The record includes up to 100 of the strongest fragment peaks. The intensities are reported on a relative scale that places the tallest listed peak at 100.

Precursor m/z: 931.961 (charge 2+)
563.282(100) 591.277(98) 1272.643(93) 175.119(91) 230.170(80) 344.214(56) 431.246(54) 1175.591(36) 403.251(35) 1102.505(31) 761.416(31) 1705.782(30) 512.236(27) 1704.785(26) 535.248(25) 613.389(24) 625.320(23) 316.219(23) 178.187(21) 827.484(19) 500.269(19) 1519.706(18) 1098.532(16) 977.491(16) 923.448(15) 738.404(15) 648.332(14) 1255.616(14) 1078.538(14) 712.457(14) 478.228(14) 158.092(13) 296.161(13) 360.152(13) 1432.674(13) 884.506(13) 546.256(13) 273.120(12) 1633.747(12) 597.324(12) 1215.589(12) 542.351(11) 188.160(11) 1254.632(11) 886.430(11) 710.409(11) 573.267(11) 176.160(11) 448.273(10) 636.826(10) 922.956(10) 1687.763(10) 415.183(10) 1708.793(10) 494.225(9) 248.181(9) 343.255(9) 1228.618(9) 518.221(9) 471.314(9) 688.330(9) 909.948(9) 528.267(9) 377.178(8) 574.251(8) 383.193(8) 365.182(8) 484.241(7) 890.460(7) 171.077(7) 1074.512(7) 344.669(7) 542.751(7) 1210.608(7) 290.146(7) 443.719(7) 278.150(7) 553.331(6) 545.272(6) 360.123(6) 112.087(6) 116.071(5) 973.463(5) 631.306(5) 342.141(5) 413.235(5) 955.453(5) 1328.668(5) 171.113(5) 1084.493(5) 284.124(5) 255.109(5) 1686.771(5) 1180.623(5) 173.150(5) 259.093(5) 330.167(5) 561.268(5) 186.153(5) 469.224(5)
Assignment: (tmt)-NSC(cam)PPTSELLGTSDR [almost certain, 99%]
Calculated monoisotopic mass: 1861.9043 Da | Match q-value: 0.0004 | Taxon: Homo sapiens
Marked peaks: 112.087 imm R-NH3 | 158.092 y1-NH3 | 171.113 int. LG | 175.119 y1 | 230.170 tag ion | 273.120 y2-NH3 | 278.150 int. PPT-H2O | 290.146 y2 | 296.161 int. PPT | 316.219 a1 | 330.167 int. SEL | 344.214 b1 | 360.152 y3-NH3 | 377.178 y3 | 383.193 int. PPTS | 403.251 a2 | 413.235 b2-H2O | 415.183 int. PTSE | 431.246 b2 | 478.228 y4 | 512.236 int. PPTSE | 518.221 y5-NH3 | 528.267 int. PTSEL | 535.248 y5 | 563.282 a3 | 573.267 b3-H2O | 574.251 b3-NH3 | 591.277 b3 | 625.320 int. PPTSEL | 631.306 y6-NH3 | 636.826 y12^2 | 648.332 y6 | 688.330 b4 | 761.416 y7 | 886.430 b6 | 890.460 y8 | 922.956 parent-H2O^2 | 923.448 parent-NH3^2 | 955.453 b7-H2O | 973.463 b7 | 977.491 y9 | 1074.512 a8 | 1078.538 y10 | 1084.493 b8-H2O | 1102.505 b8 | 1175.591 y11 | 1215.589 b9 | 1254.632 y12-H2O | 1255.616 y12-NH3 | 1272.643 y12 | 1328.668 b10 | 1432.674 y13 | 1519.706 y14

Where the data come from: Organism of origin: Homo sapiens. Proteolytic enzyme: trypsin. Note that the data were acquired on Q Exactive with HCD fragmentation.